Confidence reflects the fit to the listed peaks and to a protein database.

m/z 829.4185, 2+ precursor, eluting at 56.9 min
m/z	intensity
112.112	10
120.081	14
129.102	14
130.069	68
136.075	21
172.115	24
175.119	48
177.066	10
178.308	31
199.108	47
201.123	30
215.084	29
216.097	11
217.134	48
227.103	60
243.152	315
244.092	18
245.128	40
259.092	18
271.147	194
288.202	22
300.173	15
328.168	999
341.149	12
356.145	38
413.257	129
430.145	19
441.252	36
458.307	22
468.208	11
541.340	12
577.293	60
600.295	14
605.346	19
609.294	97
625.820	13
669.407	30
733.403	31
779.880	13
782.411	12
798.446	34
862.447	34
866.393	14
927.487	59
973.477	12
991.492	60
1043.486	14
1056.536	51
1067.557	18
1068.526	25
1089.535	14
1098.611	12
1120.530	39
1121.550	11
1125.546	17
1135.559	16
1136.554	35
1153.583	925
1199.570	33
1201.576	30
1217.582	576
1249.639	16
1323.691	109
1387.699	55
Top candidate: (+26)-IMGIPEEEQM(ox)GLLR - 85%
Modifications: an acetaldehyde adduct on the N-terminus and oxidation on M10; Precursor error: +0.6 ppm; Bond coverage: 11 of 13; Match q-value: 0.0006; Measured neutral mass: 1656.822 Da
Assignments: 328.168 = b3, 1153.583 = y10-CH4SO, 1217.582 = y10, 243.152 = a2, 271.147 = b2, 413.257 = a4, 1323.691 = y12-CH4SO, 609.294 = y10²⁺, 577.293 = y10-CH4SO²⁺, 991.492 = y8, 227.103 = internal-PE, 927.487 = y8-CH4SO, 1387.699 = y12, 1056.536 = y9-CH4SO, 175.119 = y1, 199.108 = internal-PE-CO, 1120.530 = y9, 356.145 = internal-PEE, 441.252 = b4, 798.446 = y7-CH4SO, 862.447 = y7, 1199.570 = y10-H2O, 733.403 = y6, 669.407 = y6-CH4SO, 288.202 = y2, 458.307 = y4, 605.346 = y5, 259.092 = internal-EE, 300.173 = a3, 600.295 = y10-H2O²⁺, 973.477 = y8-H2O, 112.112 = a1

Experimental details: Digest: trypsin. Instrument and fragmentation method: Orbitrap Fusion Lumos, HCD.